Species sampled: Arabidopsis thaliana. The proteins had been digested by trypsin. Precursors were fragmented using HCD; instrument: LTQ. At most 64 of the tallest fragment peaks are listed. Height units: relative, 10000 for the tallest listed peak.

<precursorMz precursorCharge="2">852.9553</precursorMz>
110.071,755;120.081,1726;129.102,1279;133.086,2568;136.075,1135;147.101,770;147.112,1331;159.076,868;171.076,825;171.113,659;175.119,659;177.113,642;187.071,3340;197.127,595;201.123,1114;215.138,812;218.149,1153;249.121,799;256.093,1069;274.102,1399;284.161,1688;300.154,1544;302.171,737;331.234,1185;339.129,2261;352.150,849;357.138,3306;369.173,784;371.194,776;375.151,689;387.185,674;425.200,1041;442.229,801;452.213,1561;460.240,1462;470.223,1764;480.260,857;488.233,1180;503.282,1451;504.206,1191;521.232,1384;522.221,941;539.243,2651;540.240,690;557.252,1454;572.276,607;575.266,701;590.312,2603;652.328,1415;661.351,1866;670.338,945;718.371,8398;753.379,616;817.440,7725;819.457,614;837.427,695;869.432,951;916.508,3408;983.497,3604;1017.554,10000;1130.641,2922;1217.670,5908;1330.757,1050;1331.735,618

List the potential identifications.
* GESTLSITVVGASGDLAK (high)

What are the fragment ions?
{"y1-H2O": 129.102, "y1": 147.112, "a2": 159.076, "b2": 187.071, "int(TL-H2O)": 197.127, "y2-NH3": 201.123, "int(TL)": 215.138, "y2": 218.149, "b3-H2O": 256.093, "b3": 274.102, "int(STL-H2O)": 284.161, "int(DLA)": 300.154, "int(STL)": 302.171, "y3": 331.234, "b4-H2O": 357.138, "b4": 375.151, "a5": 460.240, "b5-H2O": 470.223, "b5": 488.233, "y5": 503.282, "b6-H2O": 557.252, "b6": 575.266, "y6": 590.312, "y7": 661.351, "b7-H2O": 670.338, "y8": 718.371, "y9": 817.440, "y10": 916.508, "y11": 1017.554, "y12": 1130.641, "y13": 1217.670, "y14": 1330.757}

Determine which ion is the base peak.
m/z 1017.554 is labelled y11, which refers to the last 11 residues (TVVGASGDLAK), charge 1+.

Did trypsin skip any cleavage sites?
Count: 0.

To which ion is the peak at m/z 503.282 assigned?
You are looking at y5 at m/z 503.282, which corresponds to the last 5 residues (GDLAK), charge 1+.